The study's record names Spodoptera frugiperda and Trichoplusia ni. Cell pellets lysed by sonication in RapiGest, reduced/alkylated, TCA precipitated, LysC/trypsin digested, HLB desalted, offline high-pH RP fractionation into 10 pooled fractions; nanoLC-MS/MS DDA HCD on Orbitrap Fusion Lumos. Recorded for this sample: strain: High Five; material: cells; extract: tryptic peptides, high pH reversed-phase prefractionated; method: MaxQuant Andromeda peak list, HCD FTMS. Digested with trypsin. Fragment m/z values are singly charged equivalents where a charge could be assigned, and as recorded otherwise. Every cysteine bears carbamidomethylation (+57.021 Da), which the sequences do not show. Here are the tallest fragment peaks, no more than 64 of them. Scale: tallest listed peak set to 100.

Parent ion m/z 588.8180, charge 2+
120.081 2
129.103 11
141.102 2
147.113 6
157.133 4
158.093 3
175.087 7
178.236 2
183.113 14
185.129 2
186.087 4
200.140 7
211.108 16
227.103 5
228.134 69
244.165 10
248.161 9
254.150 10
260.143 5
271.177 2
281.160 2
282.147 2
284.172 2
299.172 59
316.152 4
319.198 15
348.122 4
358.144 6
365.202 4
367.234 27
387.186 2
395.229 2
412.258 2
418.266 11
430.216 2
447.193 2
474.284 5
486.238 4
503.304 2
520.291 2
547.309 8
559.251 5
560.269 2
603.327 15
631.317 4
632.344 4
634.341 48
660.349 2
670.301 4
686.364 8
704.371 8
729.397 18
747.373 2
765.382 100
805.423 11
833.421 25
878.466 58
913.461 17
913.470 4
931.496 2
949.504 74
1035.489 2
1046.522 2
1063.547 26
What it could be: {"LNALMSEVATK": "confident"}
Chemical formula: C50H89N13O17S
Theoretical neutral mass: 1175.6220 Da
Residues whose order the peaks leave open: none
Peak labels: [(765.382, "y7"), (949.504, "y9"), (228.134, "b2"), (299.172, "b3"), (878.466, "y8"), (634.341, "y6"), (1063.547, "y10"), (211.108, "b2-NH3"), (319.198, "y3"), (129.103, "y1-H2O"), (418.266, "y4"), (248.161, "y2"), (547.309, "y5"), (200.140, "a2"), (147.113, "y1"), (186.087, "int NA"), (316.152, "int SEV"), (157.133, "int AL-CO"), (348.122, "int MSE"), (158.093, "int NA-CO"), (447.193, "int MSEV"), (412.258, "b4"), (1046.522, "y10-NH3"), (281.160, "b3-H2O"), (395.229, "b4-NH3"), (931.496, "y9-H2O"), (271.177, "a3"), (282.147, "b3-NH3"), (747.373, "y7-H2O"), (387.186, "int SEVA"), (185.129, "int AL"), (430.216, "int NALM")]